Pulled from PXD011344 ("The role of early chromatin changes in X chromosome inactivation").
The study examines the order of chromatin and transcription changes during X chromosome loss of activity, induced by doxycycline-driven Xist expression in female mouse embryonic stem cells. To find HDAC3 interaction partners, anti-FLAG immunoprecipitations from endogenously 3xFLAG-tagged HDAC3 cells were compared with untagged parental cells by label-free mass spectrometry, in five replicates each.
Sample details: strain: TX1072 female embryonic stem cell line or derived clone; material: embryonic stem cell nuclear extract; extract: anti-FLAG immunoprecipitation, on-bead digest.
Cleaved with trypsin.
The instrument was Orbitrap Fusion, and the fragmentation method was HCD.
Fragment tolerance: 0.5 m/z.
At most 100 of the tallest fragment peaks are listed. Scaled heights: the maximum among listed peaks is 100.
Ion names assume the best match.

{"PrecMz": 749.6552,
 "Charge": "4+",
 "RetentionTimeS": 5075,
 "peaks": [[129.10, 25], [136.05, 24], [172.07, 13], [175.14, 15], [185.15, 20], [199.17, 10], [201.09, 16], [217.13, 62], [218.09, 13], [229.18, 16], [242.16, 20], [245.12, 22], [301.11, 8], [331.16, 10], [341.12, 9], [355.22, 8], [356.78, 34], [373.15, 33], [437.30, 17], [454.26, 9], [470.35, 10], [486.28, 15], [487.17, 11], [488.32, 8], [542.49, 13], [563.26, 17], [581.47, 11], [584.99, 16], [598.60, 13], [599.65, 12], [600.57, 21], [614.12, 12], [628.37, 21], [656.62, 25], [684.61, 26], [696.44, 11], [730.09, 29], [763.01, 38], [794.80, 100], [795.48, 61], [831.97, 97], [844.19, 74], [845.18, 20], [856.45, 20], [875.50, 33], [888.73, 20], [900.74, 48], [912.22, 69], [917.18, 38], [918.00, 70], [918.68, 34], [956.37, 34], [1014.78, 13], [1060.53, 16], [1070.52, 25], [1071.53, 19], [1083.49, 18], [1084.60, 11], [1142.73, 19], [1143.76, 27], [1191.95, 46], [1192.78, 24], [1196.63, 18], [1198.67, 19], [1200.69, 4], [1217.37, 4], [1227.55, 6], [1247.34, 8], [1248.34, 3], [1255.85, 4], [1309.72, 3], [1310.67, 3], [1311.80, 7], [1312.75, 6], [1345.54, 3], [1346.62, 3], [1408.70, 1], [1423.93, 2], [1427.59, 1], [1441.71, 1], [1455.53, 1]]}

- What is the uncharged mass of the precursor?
  In daltons, 2994.592, from (m/z − 1.00728) × 4.

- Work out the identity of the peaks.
  imm. Y (136.05); y1 (175.14); a2 (217.13); b2 (245.12); b3-H2O (355.22); y5 2+ (356.78); b3 (373.15); y3 (437.30); b4 (486.28); b9 2+ (542.49); y13 3+ (563.26); b5 (614.12); y10 2+ (656.62); y11 2+ (730.09); y12 2+ or y19 3+ (794.80); y13 2+ (844.19); y21 3+ (875.50); y14 2+ (900.74); y22 3+ (918.00); y7 (956.37); y16 2+ (1014.78); y8 (1070.52); y8 13C (1071.53); b9 (1083.49); b9 13C (1084.60); b19 2+ (1142.73); y19 2+ (1191.95); b10 (1196.63); y9 (1198.67); y20 2+ (1255.85); b11 (1309.72); b11 13C (1310.67); y10 (1311.80); y10 13C (1312.75); b12 (1408.70)

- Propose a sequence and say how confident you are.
  * MLQIQPEKDIIVEFIKNEDFKYVR	99%

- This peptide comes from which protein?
  Pre-mRNA-splicing factor 38A (Prpf38a, Q4FK66), residues 77 to 100.

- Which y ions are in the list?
  y1, y3, y5, y7, y8, y9, y10, y11, y13, y14, y16, y19, y20, y21 and y22.

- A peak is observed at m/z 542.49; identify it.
  m/z 542.49 is identified as b9 2+, representing the first 9 residues (MLQIQPEKD), charge 2+.

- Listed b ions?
  b2, b3, b4, b5, b9, b10, b11, b12 and b19.